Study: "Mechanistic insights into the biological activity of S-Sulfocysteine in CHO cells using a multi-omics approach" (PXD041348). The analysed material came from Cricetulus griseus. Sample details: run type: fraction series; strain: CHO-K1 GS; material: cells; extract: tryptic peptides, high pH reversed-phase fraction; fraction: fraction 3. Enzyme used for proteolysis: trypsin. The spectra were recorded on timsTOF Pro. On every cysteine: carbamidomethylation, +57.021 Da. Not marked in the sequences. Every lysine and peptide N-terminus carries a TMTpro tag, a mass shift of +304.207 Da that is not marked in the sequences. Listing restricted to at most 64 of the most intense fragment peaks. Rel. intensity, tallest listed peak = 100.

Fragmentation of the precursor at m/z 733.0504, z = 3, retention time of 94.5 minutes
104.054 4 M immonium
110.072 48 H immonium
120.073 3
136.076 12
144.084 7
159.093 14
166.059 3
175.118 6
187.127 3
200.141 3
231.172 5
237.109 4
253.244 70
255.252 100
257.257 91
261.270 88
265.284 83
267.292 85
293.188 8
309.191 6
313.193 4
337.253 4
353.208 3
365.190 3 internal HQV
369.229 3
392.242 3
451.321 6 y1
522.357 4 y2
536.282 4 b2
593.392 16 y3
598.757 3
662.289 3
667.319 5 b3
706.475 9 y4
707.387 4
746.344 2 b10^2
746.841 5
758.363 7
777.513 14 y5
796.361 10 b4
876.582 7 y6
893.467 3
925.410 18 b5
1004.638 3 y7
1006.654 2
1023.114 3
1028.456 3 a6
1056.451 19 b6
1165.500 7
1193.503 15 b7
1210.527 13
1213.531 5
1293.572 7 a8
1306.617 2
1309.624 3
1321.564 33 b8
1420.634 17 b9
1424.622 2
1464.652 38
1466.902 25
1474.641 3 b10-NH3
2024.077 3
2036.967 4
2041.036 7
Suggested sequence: ACMEEMHQVAIAAK (confidence 99%)
PTMs: only the fixed ones | Calculated mass: 2196.1350 Da | Error: -2.6 ppm | Bond coverage: 12 of 13 | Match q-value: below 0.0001 | Observed mass: 2196.129 Da | Order not shown by the fragments: A1-C2